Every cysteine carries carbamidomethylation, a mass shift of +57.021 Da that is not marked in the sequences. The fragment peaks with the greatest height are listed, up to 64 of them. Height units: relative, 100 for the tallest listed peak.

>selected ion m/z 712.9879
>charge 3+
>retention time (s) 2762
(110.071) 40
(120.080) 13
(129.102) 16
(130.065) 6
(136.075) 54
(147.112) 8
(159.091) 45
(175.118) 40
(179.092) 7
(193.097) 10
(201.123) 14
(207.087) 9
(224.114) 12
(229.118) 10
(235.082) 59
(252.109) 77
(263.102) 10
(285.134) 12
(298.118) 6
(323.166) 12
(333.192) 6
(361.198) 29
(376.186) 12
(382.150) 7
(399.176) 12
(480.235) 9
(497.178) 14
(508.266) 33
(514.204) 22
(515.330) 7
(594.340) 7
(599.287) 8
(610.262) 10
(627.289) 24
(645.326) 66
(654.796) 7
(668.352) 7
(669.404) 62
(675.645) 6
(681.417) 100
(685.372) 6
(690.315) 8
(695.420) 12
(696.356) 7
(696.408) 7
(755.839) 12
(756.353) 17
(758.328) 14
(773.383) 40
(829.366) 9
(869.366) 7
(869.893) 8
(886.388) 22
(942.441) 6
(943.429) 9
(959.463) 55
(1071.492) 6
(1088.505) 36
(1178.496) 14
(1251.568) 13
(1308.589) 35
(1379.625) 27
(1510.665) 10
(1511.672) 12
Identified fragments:
m/z 110.071: imm H
m/z 120.080: imm F
m/z 136.075: imm Y
m/z 159.091: imm W
m/z 175.118: y1
m/z 201.123: int. DI-CO
m/z 224.114: a2
m/z 229.118: int. DI
m/z 235.082: b2-NH3
m/z 252.109: b2
m/z 263.102: int. FD
m/z 285.134: int. HF
m/z 323.166: y4^2
m/z 361.198: y2
m/z 376.186: int. FDI
m/z 382.150: b3-NH3
m/z 399.176: b3
m/z 480.235: y6^2
m/z 497.178: b4-NH3
m/z 508.266: y3
m/z 514.204: b4
m/z 610.262: b5-NH3
m/z 627.289: b5
m/z 645.326: y4
m/z 654.796: y9^2
m/z 690.315: y10^2
m/z 755.839: y11^2
m/z 756.353: y5-NH3
m/z 758.328: b6
m/z 773.383: y5
m/z 829.366: b7
m/z 869.366: b8-NH3
m/z 869.893: y13^2
m/z 886.388: b8
m/z 942.441: y6-NH3
m/z 943.429: y14^2
m/z 959.463: y6
m/z 1088.505: y7
m/z 1178.496: b10
m/z 1251.568: y8
m/z 1308.589: y9
m/z 1379.625: y10
m/z 1510.665: y11
m/z 1511.672: y11 M+1
Candidates, best first: {"NHFDIMAGYEWQHFWR": "confident"}
Modified residues: none | Molecular formula: C101H129N27O24S | Calculated monoisotopic mass: 2135.9424 Da | Share of listed intensity explained: 77% | Backbone bonds with an ion: 14 of 15 | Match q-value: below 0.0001 | Precursor neutral mass: 2135.942 Da

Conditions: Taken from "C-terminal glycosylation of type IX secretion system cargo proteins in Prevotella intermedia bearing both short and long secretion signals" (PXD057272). The sample was taken from Prevotella intermedia ATCC 25611 = DSM 20706. Conditions of this sample: strain: ATCC 25611; medium: brain-heart infusion and tryptic soy broth with hemin, vitamin K and cysteine; time: 24 h growth. Proteins were subjected to digestion with trypsin. Instrument = Orbitrap Fusion Lumos.